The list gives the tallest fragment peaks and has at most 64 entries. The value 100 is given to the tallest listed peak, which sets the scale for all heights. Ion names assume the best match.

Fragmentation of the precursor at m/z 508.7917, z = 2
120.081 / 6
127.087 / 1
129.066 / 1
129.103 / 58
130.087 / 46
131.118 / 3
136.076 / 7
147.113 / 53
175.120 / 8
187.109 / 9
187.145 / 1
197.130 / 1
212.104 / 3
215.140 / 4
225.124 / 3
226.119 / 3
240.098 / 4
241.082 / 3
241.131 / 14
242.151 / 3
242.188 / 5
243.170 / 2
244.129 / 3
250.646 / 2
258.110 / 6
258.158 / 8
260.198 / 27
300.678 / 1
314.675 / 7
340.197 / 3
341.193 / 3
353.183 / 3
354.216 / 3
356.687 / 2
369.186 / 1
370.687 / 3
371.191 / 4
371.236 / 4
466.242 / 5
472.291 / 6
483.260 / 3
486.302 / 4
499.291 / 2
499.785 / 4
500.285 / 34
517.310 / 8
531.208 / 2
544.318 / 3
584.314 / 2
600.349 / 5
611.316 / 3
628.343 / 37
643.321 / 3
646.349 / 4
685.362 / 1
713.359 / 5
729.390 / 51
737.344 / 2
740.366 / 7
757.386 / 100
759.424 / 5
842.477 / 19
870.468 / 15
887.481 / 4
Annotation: 147.11 [y1], 260.20 [y2], 646.35 [y5], 759.42 [y6], 258.16 [b2], 371.24 [b3], 500.29 [b4], 250.65 [b4²⁺], 628.34 [b5], 314.68 [b5²⁺], 757.39 [b6], 870.47 [b7], 129.10 [y1-H2O], 130.09 [y1-NH3], 242.19 [y2-H2O], 243.17 [y2-NH3], 499.29 [y4-H2O], 241.13 [b2-NH3], 354.22 [b3-NH3], 483.26 [b4-NH3], 611.32 [b5-NH3], 740.37 [b6-NH3], 370.69 [b6-NH3²⁺], 472.29 [a4], 600.35 [a5], 729.39 [a6], 842.48 [a7], 499.79 [parent-H2O²⁺], 240.10 [int(EQ-H2O)], 258.11 [int(EQ)], 353.18 [int(LEQ-H2O)], 371.19 [int(LEQ)]
Rank 1: TRLEQELK, probability 0.99
Modified residues: none
Elemental formula: C43H77N13O15
Precursor mass error: +2.6 ppm
Explained intensity: 83%
Protein match: Angiomotin-like protein 2 (AMOTL2, Q9Y2J4)
Taxon: Homo sapiens
Observed mass: 1015.569 Da

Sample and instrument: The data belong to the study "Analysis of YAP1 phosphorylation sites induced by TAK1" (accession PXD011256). The analysed material came from Homo sapiens. Sample conditions: strain: HEK293T; material: cells; genotype: Flag-YAP with HA-TAK1 overexpression; extract: anti-Flag immunoprecipitate (YAP). Cleaved with trypsin. The instrument was LTQ Orbitrap Elite, and the fragmentation method was HCD.